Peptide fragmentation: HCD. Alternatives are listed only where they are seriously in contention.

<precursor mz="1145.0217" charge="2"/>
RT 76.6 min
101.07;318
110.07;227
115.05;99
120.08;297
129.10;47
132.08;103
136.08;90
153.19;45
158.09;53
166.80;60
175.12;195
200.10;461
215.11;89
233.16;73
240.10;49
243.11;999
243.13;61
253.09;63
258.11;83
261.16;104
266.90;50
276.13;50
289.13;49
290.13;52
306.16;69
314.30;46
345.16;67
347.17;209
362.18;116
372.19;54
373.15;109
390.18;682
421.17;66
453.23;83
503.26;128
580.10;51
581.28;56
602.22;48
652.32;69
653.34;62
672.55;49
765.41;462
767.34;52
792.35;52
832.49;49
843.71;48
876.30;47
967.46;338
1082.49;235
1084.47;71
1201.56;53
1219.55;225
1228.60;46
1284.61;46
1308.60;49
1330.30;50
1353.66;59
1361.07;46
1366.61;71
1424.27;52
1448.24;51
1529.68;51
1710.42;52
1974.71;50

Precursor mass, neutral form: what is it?
2288.029 Da, found by subtracting 1.00728 from the m/z and multiplying the difference by 2.

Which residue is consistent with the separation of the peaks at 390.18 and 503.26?
The gap comes to 113.08. The residue that fits is leucine or isoleucine (L/I), residue mass 113.08.

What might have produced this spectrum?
{"(carb)-AQFLEQYFHDSDLAQFMR": "99%"}

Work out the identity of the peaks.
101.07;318 Q immonium
110.07;227 H immonium
115.05;99 b1
120.08;297 F immonium
129.10;47 ?
132.08;103 ?
136.08;90 Y immonium
153.19;45 ?
158.09;53 y1-NH3
166.80;60 ?
175.12;195 y1
200.10;461 AQ internal
215.11;89 a2
233.16;73 FL-CO internal
240.10;49 EQ-H2O internal
243.11;999 b2
243.13;61 LE internal
253.09;63 HD internal
258.11;83 EQ internal
261.16;104 FL internal
266.90;50 ?
276.13;50 QF internal
289.13;49 y2-NH3
290.13;52 ?
306.16;69 y2
314.30;46 ?
345.16;67 ?
347.17;209 AQF internal
362.18;116 a3
372.19;54 ?
373.15;109 b3-NH3
390.18;682 b3
421.17;66 EQY internal
453.23;83 y3
503.26;128 b4
580.10;51 ?
581.28;56 y4
602.22;48 ?
652.32;69 y5
653.34;62 ?
672.55;49 ?
765.41;462 y6
767.34;52 ?
792.35;52 ?
832.49;49 ?
843.71;48 ?
876.30;47 ?
967.46;338 y8
1082.49;235 y9
1084.47;71 ?
1201.56;53 ?
1219.55;225 y10
1228.60;46 ?
1284.61;46 ?
1308.60;49 ?
1330.30;50 ?
1353.66;59 ?
1361.07;46 ?
1366.61;71 y11
1424.27;52 ?
1448.24;51 ?
1529.68;51 y12
1710.42;52 ?
1974.71;50 ?